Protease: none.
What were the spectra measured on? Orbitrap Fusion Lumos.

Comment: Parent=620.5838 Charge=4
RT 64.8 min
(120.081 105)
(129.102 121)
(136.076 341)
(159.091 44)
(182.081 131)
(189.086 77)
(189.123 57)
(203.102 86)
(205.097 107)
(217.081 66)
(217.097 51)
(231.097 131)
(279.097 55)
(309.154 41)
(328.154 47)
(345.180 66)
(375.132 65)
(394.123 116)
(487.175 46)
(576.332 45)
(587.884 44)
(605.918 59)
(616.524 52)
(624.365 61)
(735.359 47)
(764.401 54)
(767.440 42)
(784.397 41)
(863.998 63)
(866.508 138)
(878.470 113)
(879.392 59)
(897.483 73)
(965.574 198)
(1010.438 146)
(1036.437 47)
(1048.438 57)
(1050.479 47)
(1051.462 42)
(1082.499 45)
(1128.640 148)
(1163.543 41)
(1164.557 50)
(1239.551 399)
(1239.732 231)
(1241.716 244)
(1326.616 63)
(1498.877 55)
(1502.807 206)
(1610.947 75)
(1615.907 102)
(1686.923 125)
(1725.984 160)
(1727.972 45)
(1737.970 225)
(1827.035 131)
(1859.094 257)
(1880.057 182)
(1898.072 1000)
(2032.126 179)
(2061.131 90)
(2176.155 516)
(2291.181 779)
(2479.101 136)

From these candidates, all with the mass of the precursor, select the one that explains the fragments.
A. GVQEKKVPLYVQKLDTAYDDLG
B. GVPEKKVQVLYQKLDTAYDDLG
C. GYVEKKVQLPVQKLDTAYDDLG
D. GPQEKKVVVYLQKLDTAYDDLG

D: GPQEKKVVVYLQKLDTAYDDLG. For the b and y ions, the match counts are 11 for A, 12 for B, 10 for C and 14 for D.

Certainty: 0.99
Fragment assignments: [(189.12, "y2"), (767.44, "b7"), (866.51, "b8"), (965.57, "b9"), (1128.64, "b10"), (1241.72, "b11"), (1610.95, "b14"), (1725.98, "b15"), (1827.04, "b16"), (1898.07, "b17"), (2061.13, "b18"), (2176.16, "b19"), (2291.18, "b20"), (764.40, "b20+++"), (1880.06, "b17-H2O"), (189.09, "DT-CO internal"), (217.08, "DT internal"), (279.10, "YD internal"), (394.12, "YDD internal"), (136.08, "Y immonium")]